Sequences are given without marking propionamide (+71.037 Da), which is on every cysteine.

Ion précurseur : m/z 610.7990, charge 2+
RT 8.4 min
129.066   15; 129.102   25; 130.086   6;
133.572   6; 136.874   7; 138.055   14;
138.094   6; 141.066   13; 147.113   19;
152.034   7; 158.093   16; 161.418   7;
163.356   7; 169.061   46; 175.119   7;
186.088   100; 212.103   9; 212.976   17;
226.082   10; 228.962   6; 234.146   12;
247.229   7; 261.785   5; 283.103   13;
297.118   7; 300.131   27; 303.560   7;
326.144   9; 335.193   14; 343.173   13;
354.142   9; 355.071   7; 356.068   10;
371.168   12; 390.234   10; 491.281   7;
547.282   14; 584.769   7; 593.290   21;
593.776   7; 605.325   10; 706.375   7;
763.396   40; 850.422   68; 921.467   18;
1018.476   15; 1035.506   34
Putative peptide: GQNASGTNTGSVK, almost certain, 99%
Monoisotopic mass: 1219.5793 Da | Intensity explained: 66% | Protein: Fibronectin type-III domain-containing protein 3A (FNDC3A, A0A3Q1LW57) | Neutral mass: 1219.583 Da
Peak identities: 186.088 (b2); 850.422 (y9); 169.061 (b2-NH3); 763.396 (y8); 1035.506 (y11); 300.131 (b3); 129.102 (y1-H2O); 147.113 (y1); 921.467 (y10); 158.093 (a2); 1018.476 (y11-NH3); 283.103 (b3-NH3); 343.173 (a4); 371.168 (b4); 390.234 (y4); 605.325 (y6); 354.142 (b4-NH3); 491.281 (y5); 706.375 (y7); 130.086 (y1-NH3)

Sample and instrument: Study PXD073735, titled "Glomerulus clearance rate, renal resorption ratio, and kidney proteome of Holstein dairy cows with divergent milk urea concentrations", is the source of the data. Taxon: Bos taurus. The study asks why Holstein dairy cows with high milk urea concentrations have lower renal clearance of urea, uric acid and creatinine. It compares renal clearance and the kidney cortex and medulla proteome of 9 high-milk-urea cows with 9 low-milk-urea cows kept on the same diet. Recorded for this sample: strain: German Holstein; material: kidney cortex and medulla; medium: total mixed ration, 15% crude protein. Protein cleavage by trypsin. Instrument for these spectra: Q Exactive HF.